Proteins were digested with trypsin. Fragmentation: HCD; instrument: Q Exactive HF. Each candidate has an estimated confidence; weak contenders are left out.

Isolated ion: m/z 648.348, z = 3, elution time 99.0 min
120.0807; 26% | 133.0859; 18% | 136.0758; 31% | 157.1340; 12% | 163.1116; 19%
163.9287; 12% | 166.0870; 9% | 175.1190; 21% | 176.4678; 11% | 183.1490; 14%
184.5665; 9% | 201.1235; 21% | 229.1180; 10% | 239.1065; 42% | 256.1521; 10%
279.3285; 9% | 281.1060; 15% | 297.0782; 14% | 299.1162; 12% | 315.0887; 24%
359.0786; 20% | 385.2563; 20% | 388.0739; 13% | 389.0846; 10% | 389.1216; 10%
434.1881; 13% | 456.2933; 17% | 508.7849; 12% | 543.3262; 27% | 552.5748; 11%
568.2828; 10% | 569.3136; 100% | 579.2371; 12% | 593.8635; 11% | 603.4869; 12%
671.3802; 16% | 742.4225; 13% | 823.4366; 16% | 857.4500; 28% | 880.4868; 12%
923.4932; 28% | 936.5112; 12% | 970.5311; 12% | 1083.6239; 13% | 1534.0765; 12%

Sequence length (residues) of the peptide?
19 residues.

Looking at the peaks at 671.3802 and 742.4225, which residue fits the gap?
The gap is 71.0423, which matches alanine (A), residue mass 71.0371.

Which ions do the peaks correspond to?
157.1340 [a2] | 175.1190 [y1] | 385.2563 [y3] | 456.2933 [y4] | 543.3262 [y5] | 671.3802 [y6] | 742.4225 [y7] | 857.4500 [y8] | 970.5311 [y9] | 1083.6239 [y10]

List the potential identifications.
LAMAASDISLLDAQSAPLR
ID confidence: 99%

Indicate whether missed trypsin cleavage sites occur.
No.